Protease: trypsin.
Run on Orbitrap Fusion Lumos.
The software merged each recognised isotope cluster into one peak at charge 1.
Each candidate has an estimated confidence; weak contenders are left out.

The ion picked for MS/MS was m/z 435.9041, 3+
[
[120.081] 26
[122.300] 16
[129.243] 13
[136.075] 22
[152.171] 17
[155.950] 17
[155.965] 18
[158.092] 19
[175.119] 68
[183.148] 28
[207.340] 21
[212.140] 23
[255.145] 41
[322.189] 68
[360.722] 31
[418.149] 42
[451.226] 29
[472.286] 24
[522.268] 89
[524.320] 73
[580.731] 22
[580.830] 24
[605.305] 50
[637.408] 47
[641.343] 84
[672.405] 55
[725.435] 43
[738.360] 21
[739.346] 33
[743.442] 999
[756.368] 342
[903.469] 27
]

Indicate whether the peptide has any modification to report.
Yes, namely oxidation on M7.

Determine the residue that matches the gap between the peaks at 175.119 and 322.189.
Taking the difference yields 147.070, in agreement with phenylalanine (F), residue mass 147.068.

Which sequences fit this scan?
KPLGQLM(+15.99)AEFR (confidence 0.99)

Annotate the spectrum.
175.119 y1 | 322.189 y2 | 451.226 y3 | 522.268 y4 | 524.320 b5 | 637.408 b6 | 158.092 y1-NH3 | 605.305 y5-CH4SO | 903.469 y8-CH4SO | 120.081 immonium F

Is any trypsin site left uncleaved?
None.